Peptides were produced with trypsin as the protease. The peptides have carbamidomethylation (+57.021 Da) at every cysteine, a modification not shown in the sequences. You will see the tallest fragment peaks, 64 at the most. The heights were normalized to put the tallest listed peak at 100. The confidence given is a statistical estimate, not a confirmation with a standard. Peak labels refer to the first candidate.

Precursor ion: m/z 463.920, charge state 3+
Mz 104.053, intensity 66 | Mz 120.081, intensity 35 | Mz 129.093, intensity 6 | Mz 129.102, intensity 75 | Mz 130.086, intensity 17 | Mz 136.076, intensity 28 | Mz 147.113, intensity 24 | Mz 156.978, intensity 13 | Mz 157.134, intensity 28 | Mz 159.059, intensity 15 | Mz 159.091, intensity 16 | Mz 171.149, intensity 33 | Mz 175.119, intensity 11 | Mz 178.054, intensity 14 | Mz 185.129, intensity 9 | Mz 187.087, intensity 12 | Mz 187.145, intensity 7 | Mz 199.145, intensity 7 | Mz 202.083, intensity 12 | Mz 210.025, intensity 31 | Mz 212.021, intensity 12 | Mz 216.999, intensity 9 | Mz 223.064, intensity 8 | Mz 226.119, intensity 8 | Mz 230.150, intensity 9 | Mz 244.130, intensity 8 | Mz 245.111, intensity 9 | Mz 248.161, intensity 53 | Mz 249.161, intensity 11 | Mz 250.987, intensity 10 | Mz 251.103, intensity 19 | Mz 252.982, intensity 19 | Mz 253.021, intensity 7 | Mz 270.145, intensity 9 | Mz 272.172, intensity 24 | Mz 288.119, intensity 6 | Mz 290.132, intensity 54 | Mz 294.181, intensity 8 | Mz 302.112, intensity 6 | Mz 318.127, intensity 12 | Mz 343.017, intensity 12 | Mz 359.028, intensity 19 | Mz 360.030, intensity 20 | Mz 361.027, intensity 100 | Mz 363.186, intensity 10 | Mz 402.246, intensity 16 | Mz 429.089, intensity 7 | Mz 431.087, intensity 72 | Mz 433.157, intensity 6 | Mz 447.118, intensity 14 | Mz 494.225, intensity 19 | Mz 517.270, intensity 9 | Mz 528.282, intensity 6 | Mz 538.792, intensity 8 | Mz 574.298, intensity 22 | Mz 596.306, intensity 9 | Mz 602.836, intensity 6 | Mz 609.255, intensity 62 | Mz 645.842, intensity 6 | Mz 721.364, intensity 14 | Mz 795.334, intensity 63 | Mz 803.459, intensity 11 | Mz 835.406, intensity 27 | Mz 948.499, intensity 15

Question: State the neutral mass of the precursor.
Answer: 1388.738 Da, the result of (m/z minus 1.00728) times 3.

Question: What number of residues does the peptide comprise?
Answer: 13 residues long.

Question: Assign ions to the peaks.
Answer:
175.12  y(1) +R
402.25  y(4) +GVA
517.27  y(5) +D
574.30  y(6) +G
721.36  y(7) +F
835.41  y(8) +N
948.50  y(9) +I
538.79  y(10)++ +K
596.31  y(11)++ +D
645.84  y(12)++ +V
199.15  b(2) +VV
171.15  a(2)
120.08  Imm-F

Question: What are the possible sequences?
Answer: VVDKINFGDGVAR, probability 0.99

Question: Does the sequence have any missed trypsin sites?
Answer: The peptide has 1, after K4.

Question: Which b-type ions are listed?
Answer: b2.

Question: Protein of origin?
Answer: Ferric uptake regulator homolog (SAV1498, A0A0H3JRP6), residues 71 to 83.

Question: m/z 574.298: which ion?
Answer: The identity of the m/z 574.298 peak is y(6): the last 6 residues (GDGVAR), charge 1+.